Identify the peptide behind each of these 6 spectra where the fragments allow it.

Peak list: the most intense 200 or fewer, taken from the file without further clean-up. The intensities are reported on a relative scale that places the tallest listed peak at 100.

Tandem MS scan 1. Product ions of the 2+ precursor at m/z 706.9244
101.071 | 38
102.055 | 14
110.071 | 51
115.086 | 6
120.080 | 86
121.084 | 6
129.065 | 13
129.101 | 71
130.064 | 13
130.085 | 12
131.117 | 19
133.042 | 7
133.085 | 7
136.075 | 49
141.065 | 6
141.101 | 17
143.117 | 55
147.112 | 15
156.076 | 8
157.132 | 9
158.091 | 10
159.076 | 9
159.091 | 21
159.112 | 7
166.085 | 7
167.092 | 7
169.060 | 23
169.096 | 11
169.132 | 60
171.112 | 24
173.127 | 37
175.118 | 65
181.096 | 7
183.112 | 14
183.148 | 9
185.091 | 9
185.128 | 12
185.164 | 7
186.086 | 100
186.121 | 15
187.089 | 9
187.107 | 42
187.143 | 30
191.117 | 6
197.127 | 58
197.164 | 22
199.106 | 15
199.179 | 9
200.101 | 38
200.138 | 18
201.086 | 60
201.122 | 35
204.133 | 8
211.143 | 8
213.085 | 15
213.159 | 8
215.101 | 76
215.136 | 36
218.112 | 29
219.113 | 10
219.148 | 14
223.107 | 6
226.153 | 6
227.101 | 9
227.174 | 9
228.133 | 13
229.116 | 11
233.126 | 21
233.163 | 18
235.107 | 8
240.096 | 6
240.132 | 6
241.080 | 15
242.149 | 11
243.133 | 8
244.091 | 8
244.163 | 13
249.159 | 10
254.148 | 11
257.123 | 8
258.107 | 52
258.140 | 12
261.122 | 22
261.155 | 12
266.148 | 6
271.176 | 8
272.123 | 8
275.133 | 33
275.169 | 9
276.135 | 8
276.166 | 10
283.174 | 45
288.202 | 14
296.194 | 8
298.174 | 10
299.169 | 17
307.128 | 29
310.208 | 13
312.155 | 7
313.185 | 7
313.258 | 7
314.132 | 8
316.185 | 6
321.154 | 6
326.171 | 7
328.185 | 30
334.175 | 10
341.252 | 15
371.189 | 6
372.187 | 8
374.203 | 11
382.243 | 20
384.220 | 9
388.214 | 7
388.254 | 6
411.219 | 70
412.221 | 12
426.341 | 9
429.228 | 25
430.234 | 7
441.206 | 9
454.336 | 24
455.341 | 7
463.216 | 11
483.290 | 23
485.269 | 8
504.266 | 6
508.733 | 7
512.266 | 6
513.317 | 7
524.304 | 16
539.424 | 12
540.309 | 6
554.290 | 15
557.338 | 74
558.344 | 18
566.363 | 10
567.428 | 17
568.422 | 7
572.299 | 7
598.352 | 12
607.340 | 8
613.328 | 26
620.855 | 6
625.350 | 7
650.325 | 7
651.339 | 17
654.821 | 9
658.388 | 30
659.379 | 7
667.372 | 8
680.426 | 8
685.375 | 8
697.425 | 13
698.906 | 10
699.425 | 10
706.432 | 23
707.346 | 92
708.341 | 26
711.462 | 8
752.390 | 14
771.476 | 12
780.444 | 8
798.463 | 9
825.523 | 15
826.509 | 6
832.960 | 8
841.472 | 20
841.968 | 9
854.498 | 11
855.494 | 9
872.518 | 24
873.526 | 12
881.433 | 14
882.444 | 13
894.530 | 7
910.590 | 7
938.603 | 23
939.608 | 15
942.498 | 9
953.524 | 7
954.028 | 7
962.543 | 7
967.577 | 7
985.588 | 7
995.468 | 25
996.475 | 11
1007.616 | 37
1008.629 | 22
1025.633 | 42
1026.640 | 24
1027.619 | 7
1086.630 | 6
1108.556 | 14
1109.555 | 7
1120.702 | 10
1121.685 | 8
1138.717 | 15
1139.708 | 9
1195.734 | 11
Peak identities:
101.071 → imm(Q)
200.101 → y2-18
201.086 → y2-17
211.143 → b2-17
218.112 → y2
257.123 → y3-18
258.107 → y3-17
275.133 → y3
276.135 → y3 isotope
313.258 → a3
341.252 → b3
371.189 → y4-17
388.214 → y4
426.341 → a4
454.336 → b4
455.341 → b4 isotope
513.317 → b11^2
539.424 → a5
567.428 → b5
711.462 → b7
825.523 → b9
938.603 → b10
939.608 → b10 isotope
942.498 → y11-17
1007.616 → b11-18
1025.633 → b11
1026.640 → b11 isotope
1120.702 → b12-18
1121.685 → b12-17
1138.717 → b12
1195.734 → b13
Proposed peptide: KVLILGSGGLSIGQA (99%)
Elemental formula: C63H113N17O19; Theoretical neutral mass: 1411.8399 Da; Backbone bonds with an ion: 9 of 14; Precursor neutral mass: 1411.834 Da; Residues the ladder does not order: K1-L3, G6-S7, Q14-A15

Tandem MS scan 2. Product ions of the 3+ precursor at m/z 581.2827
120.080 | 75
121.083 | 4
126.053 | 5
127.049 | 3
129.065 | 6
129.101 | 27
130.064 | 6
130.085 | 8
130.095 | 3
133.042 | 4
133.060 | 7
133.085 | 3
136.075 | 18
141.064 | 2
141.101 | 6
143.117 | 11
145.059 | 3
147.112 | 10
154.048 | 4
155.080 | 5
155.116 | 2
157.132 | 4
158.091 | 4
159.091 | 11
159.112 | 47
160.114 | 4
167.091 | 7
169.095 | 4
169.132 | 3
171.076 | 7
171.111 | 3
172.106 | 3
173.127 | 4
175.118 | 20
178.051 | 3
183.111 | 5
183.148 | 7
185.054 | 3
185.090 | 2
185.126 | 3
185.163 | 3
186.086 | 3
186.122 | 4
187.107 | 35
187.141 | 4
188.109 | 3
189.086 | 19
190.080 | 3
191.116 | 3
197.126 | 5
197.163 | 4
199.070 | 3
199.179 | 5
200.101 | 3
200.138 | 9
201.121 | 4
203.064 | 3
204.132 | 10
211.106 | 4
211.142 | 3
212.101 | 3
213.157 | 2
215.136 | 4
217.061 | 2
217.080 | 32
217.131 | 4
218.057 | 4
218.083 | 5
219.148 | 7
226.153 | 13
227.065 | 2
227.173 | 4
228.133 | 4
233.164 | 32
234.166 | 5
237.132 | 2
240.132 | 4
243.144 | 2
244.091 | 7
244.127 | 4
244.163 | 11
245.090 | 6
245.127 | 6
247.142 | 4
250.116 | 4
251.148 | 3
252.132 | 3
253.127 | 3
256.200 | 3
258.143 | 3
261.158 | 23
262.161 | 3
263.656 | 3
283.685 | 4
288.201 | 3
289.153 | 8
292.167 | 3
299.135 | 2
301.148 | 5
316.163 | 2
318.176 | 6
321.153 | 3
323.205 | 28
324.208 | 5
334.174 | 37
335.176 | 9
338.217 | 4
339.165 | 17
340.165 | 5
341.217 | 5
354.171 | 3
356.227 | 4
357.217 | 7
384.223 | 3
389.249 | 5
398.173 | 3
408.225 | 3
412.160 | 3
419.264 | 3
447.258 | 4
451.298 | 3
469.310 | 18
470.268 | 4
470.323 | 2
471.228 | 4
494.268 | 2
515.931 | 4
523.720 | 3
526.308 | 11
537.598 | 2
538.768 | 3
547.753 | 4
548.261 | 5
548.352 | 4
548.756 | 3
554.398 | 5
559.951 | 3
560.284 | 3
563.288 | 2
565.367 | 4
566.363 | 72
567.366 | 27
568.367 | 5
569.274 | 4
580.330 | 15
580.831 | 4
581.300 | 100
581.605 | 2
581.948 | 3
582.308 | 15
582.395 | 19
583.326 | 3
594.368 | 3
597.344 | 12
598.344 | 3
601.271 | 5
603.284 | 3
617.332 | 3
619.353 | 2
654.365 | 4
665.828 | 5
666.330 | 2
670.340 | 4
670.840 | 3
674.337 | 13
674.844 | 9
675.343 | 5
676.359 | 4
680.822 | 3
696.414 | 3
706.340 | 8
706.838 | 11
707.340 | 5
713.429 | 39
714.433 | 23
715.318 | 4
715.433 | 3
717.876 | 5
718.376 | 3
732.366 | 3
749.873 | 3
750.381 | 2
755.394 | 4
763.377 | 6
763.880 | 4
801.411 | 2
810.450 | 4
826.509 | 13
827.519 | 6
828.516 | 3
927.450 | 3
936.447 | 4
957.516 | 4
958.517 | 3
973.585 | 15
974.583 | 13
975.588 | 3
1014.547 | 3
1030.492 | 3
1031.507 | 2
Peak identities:
120.080 → imm(F)
121.083 → imm(F) isotope
158.091 → y1-17
175.118 → y1
186.122 → y3-18^2
227.065 → b2-17
244.091 → b2
263.656 → y4^2
288.201 → y2
389.249 → y3
523.720 → b8^2
526.308 → y4
559.951 → precursor-64^3
560.284 → precursor-64^3 isotope
597.344 → y5
598.344 → y5 isotope
676.359 → y11^2
696.414 → y6
717.876 → y12-64^2
718.376 → y12-64^2 isotope
749.873 → y12^2
750.381 → y12^2 isotope
810.450 → y7
957.516 → y8
958.517 → y8 isotope
Proposed peptide: DQM[+15.9949]SH[+57.0215]LFNVAHTLR (70%)
Precursor neutral mass: 1740.826 Da

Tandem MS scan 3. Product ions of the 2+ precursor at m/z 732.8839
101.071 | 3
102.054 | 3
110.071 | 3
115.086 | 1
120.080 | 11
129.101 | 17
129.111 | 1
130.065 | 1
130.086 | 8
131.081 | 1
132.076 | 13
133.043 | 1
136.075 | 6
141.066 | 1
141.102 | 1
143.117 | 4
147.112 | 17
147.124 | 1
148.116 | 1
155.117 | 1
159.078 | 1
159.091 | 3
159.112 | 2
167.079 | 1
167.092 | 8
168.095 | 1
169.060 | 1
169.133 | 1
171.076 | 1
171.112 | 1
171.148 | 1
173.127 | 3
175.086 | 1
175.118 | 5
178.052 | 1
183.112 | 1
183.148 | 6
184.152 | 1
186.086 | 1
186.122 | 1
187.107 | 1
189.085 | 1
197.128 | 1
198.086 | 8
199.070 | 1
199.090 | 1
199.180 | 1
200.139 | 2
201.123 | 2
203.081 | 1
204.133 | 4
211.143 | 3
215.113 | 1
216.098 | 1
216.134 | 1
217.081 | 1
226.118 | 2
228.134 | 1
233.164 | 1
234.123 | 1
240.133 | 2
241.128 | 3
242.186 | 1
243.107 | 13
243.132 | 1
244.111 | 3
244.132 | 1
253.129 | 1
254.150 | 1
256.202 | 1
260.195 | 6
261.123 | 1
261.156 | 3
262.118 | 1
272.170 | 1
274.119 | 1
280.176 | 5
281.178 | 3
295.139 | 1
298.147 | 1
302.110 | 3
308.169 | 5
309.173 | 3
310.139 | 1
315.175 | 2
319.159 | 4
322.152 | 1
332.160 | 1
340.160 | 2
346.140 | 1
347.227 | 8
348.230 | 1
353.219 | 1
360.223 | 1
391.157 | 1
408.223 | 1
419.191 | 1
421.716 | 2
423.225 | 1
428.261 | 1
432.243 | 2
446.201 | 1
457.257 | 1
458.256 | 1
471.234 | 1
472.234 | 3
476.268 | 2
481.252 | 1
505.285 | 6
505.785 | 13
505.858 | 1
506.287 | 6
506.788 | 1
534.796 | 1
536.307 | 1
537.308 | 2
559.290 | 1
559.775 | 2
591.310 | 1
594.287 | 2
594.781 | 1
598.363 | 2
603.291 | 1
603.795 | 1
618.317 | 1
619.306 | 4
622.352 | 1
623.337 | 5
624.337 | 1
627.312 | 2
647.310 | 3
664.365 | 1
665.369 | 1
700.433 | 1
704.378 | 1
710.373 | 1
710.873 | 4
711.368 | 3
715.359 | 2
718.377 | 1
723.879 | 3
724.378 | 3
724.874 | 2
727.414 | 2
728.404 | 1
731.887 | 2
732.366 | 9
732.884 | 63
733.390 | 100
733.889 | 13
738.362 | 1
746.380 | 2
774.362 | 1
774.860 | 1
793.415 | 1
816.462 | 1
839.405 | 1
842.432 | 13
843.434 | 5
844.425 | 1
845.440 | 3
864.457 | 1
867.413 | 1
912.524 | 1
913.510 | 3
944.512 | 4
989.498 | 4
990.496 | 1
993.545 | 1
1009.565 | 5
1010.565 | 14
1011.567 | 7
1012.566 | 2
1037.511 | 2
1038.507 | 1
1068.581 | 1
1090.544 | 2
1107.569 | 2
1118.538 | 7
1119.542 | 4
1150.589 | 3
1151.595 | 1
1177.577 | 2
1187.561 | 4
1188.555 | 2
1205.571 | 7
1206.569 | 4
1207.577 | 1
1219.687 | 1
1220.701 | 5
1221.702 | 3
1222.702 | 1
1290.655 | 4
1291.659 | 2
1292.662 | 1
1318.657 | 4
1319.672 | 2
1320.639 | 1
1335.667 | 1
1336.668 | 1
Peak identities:
102.054 → imm(E)
120.080 → imm(F)
129.101 → y1-18
129.111 → imm(R)
130.086 → y1-17
131.081 → a1
147.112 → y1
148.116 → y1 isotope
159.078 → b1
242.186 → y2-18
260.195 → y2
298.147 → b2-17
315.175 → b2
347.227 → y3
348.230 → y3 isotope
421.716 → b7^2
428.261 → b3
458.256 → y4-18
476.268 → y4
559.775 → b9^2
594.287 → b10-18^2
598.363 → b5
603.291 → b10^2
603.795 → b10^2 isotope
623.337 → y5
624.337 → y5 isotope
710.373 → b6-17
723.879 → precursor-18^2
724.378 → precursor-18^2 isotope
724.874 → precursor-18^2 2nd isotope
732.884 → precursor^2
733.390 → precursor^2 isotope
733.889 → precursor^2 2nd isotope
738.362 → y6
842.432 → b7
843.434 → b7 isotope
989.498 → b8
990.496 → b8 isotope
1037.511 → y9
1038.507 → y9 isotope
1090.544 → a9
1118.538 → b9
1119.542 → b9 isotope
1150.589 → y10
1151.595 → y10 isotope
1177.577 → a10
1187.561 → b10-18
1188.555 → b10-18 isotope
1205.571 → b10
1206.569 → b10 isotope
1207.577 → b10 2nd isotope
1290.655 → a11
1291.659 → a11 isotope
1292.662 → a11 2nd isotope
1318.657 → b11
1319.672 → b11 isotope
Proposed peptide: [+57.0215]-TRLGLEDFESLK (40%)
Precursor neutral mass: 1463.753 Da

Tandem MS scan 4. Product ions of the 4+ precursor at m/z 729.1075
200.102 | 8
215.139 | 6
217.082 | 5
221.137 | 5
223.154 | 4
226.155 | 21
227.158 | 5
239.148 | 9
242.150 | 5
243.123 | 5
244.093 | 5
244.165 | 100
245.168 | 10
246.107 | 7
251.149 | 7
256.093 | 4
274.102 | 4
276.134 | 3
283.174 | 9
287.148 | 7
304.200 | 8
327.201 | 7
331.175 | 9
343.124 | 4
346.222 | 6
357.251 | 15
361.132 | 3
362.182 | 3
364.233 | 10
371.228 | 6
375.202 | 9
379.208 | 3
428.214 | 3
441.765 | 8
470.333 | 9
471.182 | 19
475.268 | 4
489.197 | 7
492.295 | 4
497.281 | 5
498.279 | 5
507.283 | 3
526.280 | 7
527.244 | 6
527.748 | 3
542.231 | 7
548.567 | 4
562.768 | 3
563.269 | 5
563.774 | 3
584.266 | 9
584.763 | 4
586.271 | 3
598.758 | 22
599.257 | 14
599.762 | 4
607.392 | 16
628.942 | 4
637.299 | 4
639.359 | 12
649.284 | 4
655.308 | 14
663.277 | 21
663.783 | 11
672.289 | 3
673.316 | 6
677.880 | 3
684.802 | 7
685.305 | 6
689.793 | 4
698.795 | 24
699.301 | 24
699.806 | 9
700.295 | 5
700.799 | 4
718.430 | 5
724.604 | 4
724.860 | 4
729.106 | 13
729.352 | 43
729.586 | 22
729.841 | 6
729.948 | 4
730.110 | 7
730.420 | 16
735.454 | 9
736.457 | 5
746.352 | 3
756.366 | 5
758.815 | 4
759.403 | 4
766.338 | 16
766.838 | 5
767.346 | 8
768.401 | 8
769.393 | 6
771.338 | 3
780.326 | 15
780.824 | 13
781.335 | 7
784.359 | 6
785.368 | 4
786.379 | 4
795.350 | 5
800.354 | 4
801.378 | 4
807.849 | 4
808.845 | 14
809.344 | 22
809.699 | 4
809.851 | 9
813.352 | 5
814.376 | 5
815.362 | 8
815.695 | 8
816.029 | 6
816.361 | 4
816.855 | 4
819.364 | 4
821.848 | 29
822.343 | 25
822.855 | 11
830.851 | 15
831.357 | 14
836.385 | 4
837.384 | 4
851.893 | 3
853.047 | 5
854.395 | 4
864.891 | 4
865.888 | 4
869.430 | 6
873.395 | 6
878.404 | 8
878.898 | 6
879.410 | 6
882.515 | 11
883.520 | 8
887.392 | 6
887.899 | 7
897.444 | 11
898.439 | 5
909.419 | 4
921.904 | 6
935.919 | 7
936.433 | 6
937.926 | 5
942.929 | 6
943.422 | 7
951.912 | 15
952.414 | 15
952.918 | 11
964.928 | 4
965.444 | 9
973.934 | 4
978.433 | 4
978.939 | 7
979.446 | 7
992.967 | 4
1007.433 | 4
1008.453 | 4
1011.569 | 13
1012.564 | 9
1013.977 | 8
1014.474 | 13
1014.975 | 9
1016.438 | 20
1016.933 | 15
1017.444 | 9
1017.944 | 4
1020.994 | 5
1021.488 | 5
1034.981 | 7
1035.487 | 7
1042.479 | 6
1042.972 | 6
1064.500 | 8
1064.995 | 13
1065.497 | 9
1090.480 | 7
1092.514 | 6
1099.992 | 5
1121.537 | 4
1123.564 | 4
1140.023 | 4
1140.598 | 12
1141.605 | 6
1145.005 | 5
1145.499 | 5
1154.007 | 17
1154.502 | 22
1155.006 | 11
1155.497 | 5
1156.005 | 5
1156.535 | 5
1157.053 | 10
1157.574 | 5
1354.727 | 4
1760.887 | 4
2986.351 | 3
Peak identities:
226.155 → y2-18
227.158 → y2-18 isotope
242.150 → int(GAI)
244.093 → int(DGA)
244.165 → y2
245.168 → y2 isotope
246.107 → b3
256.093 → int(GTD-18)
274.102 → int(GTD)
304.200 → y5^2
343.124 → b4-18
357.251 → y3
361.132 → b4
364.233 → int(HLL)
371.228 → int(LTGV)
379.208 → int(QHL)
441.765 → y7^2
470.333 → y4
471.182 → b6-18
489.197 → b6
492.295 → int(QHLL)
497.281 → y8-18^2
526.280 → int(FQHL)
584.266 → b7-18
607.392 → y5
655.308 → b8-18
673.316 → b8
677.880 → y11^2
718.430 → y6-17
724.604 → precursor-18^4
724.860 → precursor-17^4
729.106 → precursor^4
729.352 → precursor^4 isotope
735.454 → y6
736.457 → y6 isotope
759.403 → y12^2
768.401 → b9-18
869.430 → b10-18
878.404 → y14^2
882.515 → y7
883.520 → y7 isotope
935.919 → y15^2
1011.569 → y8
1012.564 → y8 isotope
1013.977 → y17^2
1014.474 → y17^2 isotope
1014.975 → y17^2 2nd isotope
1064.500 → y18^2
1064.995 → y18^2 isotope
1065.497 → y18^2 2nd isotope
1123.564 → y9-17
1140.598 → y9
1141.605 → y9 isotope
1354.727 → y11
Proposed peptide: SGTDGAIALTGVDEAYTLEEFQHLLPK, carrying a potassium ion in place of a proton (+37.956 Da) at an undetermined site (90%)
Precursor neutral mass: 2912.401 Da

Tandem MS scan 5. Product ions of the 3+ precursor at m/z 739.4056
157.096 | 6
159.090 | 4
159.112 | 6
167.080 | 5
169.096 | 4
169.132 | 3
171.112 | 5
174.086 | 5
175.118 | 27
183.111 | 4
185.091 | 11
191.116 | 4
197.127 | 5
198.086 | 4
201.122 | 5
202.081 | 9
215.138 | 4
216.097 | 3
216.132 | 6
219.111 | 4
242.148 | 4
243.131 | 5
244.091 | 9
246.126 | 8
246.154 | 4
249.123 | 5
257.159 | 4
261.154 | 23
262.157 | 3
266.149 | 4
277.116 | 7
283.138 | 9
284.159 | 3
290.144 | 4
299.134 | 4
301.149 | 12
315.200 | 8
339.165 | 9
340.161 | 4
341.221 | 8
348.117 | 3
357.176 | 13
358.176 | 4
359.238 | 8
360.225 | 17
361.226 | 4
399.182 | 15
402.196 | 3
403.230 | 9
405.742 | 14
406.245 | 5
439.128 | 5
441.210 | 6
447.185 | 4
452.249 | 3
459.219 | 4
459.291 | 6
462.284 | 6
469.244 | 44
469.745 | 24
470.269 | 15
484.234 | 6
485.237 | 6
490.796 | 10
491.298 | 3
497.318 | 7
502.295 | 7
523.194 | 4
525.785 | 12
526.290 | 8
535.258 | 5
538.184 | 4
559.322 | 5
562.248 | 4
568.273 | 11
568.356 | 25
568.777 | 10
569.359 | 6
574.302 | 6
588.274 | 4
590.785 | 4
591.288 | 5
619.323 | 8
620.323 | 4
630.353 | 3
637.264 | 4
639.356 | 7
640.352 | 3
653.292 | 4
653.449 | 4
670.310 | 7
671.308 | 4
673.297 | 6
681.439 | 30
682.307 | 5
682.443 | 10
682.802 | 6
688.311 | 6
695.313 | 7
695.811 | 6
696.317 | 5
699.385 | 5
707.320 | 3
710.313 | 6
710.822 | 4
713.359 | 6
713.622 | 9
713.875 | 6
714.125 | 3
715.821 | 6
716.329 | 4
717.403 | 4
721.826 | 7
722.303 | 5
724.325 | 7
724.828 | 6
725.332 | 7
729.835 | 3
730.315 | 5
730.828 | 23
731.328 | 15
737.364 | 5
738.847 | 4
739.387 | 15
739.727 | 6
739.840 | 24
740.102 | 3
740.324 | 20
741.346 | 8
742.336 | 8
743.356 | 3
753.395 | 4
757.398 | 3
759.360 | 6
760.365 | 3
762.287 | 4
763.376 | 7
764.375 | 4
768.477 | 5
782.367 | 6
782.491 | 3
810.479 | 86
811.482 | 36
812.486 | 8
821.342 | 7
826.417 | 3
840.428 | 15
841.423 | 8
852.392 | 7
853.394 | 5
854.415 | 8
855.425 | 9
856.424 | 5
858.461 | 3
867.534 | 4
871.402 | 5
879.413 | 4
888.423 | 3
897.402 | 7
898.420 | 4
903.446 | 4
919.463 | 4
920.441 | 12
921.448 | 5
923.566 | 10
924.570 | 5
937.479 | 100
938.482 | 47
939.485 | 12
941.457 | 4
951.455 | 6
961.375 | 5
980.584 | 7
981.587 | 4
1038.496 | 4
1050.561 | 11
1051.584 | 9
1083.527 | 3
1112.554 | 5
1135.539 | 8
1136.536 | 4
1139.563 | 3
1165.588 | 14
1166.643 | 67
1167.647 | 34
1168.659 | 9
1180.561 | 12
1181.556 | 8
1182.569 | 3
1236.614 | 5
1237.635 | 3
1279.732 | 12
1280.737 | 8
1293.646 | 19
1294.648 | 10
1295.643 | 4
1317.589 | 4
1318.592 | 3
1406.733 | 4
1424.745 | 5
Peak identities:
157.096 → int(PS-28)
167.080 → int(PS-18)
171.112 → int(AV)
174.086 → int(SN-28)
175.118 → y1
185.091 → int(PS)
191.116 → b3-17^2
202.081 → int(SN)
215.138 → int(LE-28)
242.148 → int(AVA)
243.131 → int(LE)
244.091 → int(GAD)
290.144 → y2
299.134 → int(PSN)
341.221 → b6^2
357.176 → int(IGAD)
358.176 → int(IGAD) isotope
403.230 → y3
405.742 → b7^2
406.245 → b7^2 isotope
462.284 → b8^2
469.244 → y8^2
469.745 → y8^2 isotope
490.796 → b9^2
491.298 → b9^2 isotope
497.318 → b4
502.295 → y4
525.785 → y9^2
526.290 → y9^2 isotope
535.258 → int(PSNHV)
568.356 → b5
569.359 → b5 isotope
639.356 → y5
681.439 → b6
682.443 → b6 isotope
753.395 → y6
810.479 → b7
811.482 → b7 isotope
812.486 → b7 2nd isotope
840.428 → y7
919.463 → y8-18
923.566 → b8
924.570 → b8 isotope
937.479 → y8
938.482 → y8 isotope
939.485 → y8 2nd isotope
980.584 → b9
981.587 → b9 isotope
1050.561 → y9
1165.588 → y10
1166.643 → b11
1167.647 → b11 isotope
1168.659 → b11 2nd isotope
1236.614 → y11
1279.732 → b12
1280.737 → b12 isotope
1293.646 → y12
1294.648 → y12 isotope
1295.643 → y12 2nd isotope
1406.733 → y13
Proposed peptide: [+57.0215]-RIAVALEIGADLPSNHVIDR (45%)
Precursor neutral mass: 2215.195 Da

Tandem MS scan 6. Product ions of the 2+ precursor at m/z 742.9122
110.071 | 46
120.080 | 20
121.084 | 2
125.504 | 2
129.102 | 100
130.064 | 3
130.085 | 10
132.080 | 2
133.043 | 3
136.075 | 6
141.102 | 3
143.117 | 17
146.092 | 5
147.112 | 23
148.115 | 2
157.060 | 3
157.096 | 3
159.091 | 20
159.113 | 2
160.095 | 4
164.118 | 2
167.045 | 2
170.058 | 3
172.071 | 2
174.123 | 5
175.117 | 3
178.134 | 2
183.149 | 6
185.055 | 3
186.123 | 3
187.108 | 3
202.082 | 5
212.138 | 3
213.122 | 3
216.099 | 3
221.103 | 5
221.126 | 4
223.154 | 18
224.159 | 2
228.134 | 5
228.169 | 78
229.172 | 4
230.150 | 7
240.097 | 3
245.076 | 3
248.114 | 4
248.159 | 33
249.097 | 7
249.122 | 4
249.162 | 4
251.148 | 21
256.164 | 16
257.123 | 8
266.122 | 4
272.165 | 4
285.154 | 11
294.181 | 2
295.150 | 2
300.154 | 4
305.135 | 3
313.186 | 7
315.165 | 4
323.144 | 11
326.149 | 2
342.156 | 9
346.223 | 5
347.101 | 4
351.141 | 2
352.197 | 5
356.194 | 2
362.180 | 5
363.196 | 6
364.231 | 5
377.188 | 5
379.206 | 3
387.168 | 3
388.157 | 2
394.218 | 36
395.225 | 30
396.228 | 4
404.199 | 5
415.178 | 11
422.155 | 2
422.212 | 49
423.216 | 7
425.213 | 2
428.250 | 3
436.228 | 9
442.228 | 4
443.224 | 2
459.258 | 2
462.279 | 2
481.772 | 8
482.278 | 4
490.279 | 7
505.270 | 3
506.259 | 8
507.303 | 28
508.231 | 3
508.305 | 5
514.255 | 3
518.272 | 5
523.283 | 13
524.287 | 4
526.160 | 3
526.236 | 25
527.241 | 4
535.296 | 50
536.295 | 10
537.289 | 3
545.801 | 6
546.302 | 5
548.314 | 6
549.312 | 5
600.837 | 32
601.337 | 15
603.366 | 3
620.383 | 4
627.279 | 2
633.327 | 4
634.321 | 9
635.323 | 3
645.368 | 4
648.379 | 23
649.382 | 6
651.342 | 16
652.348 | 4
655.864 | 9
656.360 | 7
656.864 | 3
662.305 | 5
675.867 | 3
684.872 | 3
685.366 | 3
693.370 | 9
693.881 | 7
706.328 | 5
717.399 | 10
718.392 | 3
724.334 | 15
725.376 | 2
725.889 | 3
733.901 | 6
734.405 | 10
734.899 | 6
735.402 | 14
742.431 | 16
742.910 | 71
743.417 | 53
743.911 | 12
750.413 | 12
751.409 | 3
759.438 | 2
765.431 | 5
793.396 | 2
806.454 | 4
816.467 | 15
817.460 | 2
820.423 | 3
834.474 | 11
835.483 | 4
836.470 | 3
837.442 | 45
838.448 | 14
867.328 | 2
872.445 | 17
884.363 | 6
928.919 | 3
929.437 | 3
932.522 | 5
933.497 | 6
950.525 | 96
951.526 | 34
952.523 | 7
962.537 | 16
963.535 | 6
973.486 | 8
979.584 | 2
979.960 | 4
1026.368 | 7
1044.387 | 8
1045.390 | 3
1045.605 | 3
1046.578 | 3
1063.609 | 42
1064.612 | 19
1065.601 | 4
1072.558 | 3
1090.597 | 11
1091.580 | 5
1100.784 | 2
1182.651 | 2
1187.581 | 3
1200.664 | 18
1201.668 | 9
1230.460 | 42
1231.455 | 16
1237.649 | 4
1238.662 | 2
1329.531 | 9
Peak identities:
110.071 → imm(H)
120.080 → imm(F)
121.084 → imm(F) isotope
129.102 → a2
130.085 → y1-17
147.112 → y1
148.115 → y1 isotope
157.096 → b2
159.113 → int(SV-28)
187.108 → int(SV)
221.126 → int(FT-28)
223.154 → int(HI-28)
224.159 → int(HI-28) isotope
228.134 → int(VQ)
230.150 → y2-18
248.159 → y2
249.122 → int(FT)
249.162 → y2 isotope
251.148 → int(HI)
257.123 → int(QQ)
266.122 → int(QH)
285.154 → b3
315.165 → int(SVQ)
323.144 → int(GQH)
356.194 → int(VQQ)
364.231 → int(HIL)
379.206 → int(QHI)
394.218 → a4
404.199 → b4-18
422.212 → b4
423.216 → b4 isotope
428.250 → int(LSVQ)
436.228 → int(GQHI)
443.224 → int(SVQQ)
481.772 → b9^2
482.278 → b9^2 isotope
505.270 → y4-18
506.259 → y4-17
507.303 → a5
508.305 → a5 isotope
518.272 → b5-17
523.283 → y4
524.287 → y4 isotope
535.296 → b5
536.295 → b5 isotope
537.289 → b10-17^2
545.801 → b10^2
546.302 → b10^2 isotope
600.837 → y10^2
601.337 → y10^2 isotope
620.383 → a6
633.327 → y5-18
634.321 → y5-17
635.323 → y5-17 isotope
648.379 → b6
649.382 → b6 isotope
651.342 → y5
652.348 → y5 isotope
655.864 → y11-18^2
656.360 → y11-18^2 isotope
656.864 → y11-18^2 2nd isotope
693.370 → y12^2
717.399 → b7-18
733.901 → precursor-18^2
734.405 → precursor-18^2 isotope
742.910 → precursor^2
743.417 → precursor^2 isotope
750.413 → y6
816.467 → b8-18
820.423 → y7-17
834.474 → b8
835.483 → b8 isotope
837.442 → y7
838.448 → y7 isotope
932.522 → y8-18
933.497 → y8-17
950.525 → y8
951.526 → y8 isotope
952.523 → y8 2nd isotope
962.537 → b9
963.535 → b9 isotope
1045.605 → y9-18
1046.578 → y9-17
1063.609 → y9
1064.612 → y9 isotope
1090.597 → b10
1182.651 → y10-18
1200.664 → y10
1201.668 → y10 isotope
Proposed peptide: VGQHILSVQQFTK (99%)
Elemental formula: C67H109N19O19; Theoretical neutral mass: 1483.8147 Da; Backbone bonds with an ion: 12 of 12; Precursor neutral mass: 1483.810 Da; Residues the ladder does not order: none

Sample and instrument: The biological material was derived from Homo sapiens. The sample: strain: HepG2; material: cell lysate; genotype: stable expression of FLAG-tagged CAD; treatment: pull-down with bait FLAG-CAD; extract: anti-FLAG M2 affinity purification, on-bead tryptic digest. Peptides were produced with trypsin as the protease. For these measurements the instrument was Q Exactive and fragmentation was done by HCD.